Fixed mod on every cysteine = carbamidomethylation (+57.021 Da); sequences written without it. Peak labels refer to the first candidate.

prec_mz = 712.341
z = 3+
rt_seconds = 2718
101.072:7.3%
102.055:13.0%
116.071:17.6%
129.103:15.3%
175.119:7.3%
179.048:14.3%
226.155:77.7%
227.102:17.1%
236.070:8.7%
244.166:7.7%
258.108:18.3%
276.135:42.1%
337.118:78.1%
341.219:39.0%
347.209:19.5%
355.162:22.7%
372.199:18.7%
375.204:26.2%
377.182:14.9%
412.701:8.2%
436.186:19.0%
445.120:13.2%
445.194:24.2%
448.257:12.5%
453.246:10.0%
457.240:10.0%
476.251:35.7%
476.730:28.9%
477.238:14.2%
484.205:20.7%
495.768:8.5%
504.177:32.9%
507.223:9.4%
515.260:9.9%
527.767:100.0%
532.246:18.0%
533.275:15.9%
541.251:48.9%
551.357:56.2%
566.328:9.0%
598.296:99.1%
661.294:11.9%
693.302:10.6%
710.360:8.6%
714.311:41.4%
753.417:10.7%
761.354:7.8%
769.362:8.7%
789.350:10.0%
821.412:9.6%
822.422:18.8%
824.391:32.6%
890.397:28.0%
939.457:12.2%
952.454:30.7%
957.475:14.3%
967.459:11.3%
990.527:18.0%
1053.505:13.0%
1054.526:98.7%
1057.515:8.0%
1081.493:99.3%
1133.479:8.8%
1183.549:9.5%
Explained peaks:
* 116.07 = y1 +P
* 244.17 = y2 +K
* 341.22 = y3 +P
* 551.36 = y5 +PL
* 753.42 = y7 +SD
* 957.48 = y9 +GM[Oxidation]
* 1054.53 = y10 +P
* 527.77 = y10 2+
* 769.36 = y14 2+
* 372.20 = b3 +SRQ
* 598.30 = b5 +PE
* 824.39 = b7 +PE
* 412.70 = b7 2+
* 952.45 = b8 +Q
* 476.73 = b8 2+
* 1081.49 = b9 +E
* 541.25 = b9 2+
* 226.16 = y2-H2O
* 939.46 = y9-H2O
* 990.53 = y10-CH4SO
* 495.77 = y10-CH4SO 2+
* 532.25 = b9-H2O 2+
* 1053.51 = a9
* 227.10 = int. PE
* 258.11 = int. EQ
* 355.16 = int. QPE
* 484.21 = int. EPEQ
* 504.18 = int. PGM[Oxidation]SD
* 101.07 = Q immonium
* 102.06 = E immonium
Call: SRQPEPEQEPGM[Oxidation]SDPLPKP [high, 98%]
Molecular formula: C90H143N25O33S
Calculated mass: 2134.0001 Da
Matched intensity: 63%
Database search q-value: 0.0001
Source protein: Pulmonary surfactant-associated protein B (SFTPB, P07988)
Protein positions: 145-163
Taxon: Homo sapiens
Measured neutral mass: 2134.001 Da
Peptide ends: one end was not made by the enzyme
Residues the ladder does not order: S1-Q3, P4-E5, P6-E7, G11-M12, S13-D14, P15-L16

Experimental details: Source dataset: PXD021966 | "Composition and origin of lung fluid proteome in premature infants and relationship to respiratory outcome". Taxon: Homo sapiens. The sample: material: tracheal aspirate; clinical group: intubated premature infant with lung injury. Peptides were produced with trypsin as the protease. Which instrument and fragmentation? Q Exactive and HCD.